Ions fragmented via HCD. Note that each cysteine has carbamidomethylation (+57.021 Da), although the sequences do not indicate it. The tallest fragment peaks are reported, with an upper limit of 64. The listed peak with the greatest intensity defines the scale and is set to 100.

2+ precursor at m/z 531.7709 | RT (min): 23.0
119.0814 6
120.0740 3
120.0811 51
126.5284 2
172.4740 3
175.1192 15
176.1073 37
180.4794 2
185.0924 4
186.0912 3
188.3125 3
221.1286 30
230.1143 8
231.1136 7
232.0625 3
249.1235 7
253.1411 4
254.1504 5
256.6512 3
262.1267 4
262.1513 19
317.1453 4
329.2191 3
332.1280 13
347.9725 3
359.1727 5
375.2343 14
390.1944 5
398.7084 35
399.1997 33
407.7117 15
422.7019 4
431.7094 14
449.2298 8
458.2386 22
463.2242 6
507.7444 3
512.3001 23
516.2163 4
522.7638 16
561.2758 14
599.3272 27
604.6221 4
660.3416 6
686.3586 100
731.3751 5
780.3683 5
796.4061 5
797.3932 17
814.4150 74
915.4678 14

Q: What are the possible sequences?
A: {"FTQSSHLSR": "firm"}

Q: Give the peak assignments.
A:
120.0811 imm. F
175.1192 y1
221.1286 a2
230.1143 internal TQ
231.1136 b2-H2O
249.1235 b2
256.6512 y4^2
262.1513 y2
317.1453 internal TQS
359.1727 b3-H2O
375.2343 y3
398.7084 y7-H2O^2
399.1997 y7-NH3^2
407.7117 y7^2
449.2298 y8-H2O^2
458.2386 y8^2
512.3001 y4
522.7638 precursor-H2O^2
599.3272 y5
686.3586 y6
796.4061 y7-H2O
797.3932 y7-NH3
814.4150 y7
915.4678 y8

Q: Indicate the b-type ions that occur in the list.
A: b2.